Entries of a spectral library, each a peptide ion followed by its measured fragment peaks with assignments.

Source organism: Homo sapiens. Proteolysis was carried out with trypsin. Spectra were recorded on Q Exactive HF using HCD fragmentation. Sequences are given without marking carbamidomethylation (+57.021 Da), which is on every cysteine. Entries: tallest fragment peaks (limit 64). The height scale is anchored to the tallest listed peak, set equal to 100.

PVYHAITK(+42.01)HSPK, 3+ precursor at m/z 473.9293
• pic 569.238 / 100
• pic 496.240 / 93
• pic 301.128 / 86
• pic 333.177 / 68
• pic 739.404 / 67 y6
• pic 923.526 / 66 y8
• pic 244.166 / 65 y2
• pic 214.471 / 61
• pic 696.351 / 52
• pic 252.109 / 43
• pic 852.493 / 42 y7
• pic 603.315 / 40 y10-H2O++
• pic 612.328 / 37 y10++
• pic 531.296 / 36 y9++ iso1
• pic 468.252 / 35 y4
• pic 273.133 / 34
• pic 372.166 / 34 internal YHA
• pic 628.354 / 34
• pic 209.102 / 33
• pic 409.218 / 33 internal TK(+42.01)H
• pic 258.144 / 32
• pic 661.855 / 32 y11++
• pic 721.399 / 30 y6-H2O
• pic 584.521 / 29
• pic 428.194 / 29
• pic 530.799 / 29 y9++
• pic 249.131 / 29 b4++
• pic 931.327 / 28
• pic 225.097 / 28
• pic 331.197 / 27 y3
• pic 740.419 / 26
• pic 568.280 / 26 b5
• pic 299.170 / 25
• pic 252.702 / 23
• pic 434.374 / 23
• pic 285.148 / 22
Match confidence: very strong